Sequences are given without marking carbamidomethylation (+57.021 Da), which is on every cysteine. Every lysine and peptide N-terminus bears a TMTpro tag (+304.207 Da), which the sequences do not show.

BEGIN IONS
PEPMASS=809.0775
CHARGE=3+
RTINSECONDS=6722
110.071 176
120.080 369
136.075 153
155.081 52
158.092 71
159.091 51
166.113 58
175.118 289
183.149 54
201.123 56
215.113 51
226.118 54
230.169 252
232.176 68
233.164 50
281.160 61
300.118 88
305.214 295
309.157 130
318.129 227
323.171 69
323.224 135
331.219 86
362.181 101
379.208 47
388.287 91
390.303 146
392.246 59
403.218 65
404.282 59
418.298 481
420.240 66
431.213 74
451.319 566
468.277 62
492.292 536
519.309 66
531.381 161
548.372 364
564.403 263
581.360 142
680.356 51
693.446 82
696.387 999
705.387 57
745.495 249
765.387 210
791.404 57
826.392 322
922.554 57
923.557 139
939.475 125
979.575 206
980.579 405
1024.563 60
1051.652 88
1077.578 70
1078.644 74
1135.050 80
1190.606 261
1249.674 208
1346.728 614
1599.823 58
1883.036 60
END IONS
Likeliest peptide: SMTSDIFFDNFIISGDRR (prob. 70%)
Matched peaks:
120.080 F immonium
158.092 y1-NH3+
166.113 y2++
175.118 y1+
215.113 y3-NH3++
305.214 whole tag
331.219 y2+
392.246 b1+
791.404 y13-H2O++
826.392 b5+
939.475 b6+
1077.578 y9+
1599.823 y13+

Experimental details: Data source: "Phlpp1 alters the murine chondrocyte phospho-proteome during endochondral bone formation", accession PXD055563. This sample is of Mus musculus origin. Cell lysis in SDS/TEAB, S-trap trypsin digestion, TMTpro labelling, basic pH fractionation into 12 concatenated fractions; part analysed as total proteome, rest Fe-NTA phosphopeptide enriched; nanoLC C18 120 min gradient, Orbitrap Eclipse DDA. Conditions of this sample: material: chondrocytes; extract: total protein (unenriched); fraction: 11. The sample was digested using trypsin.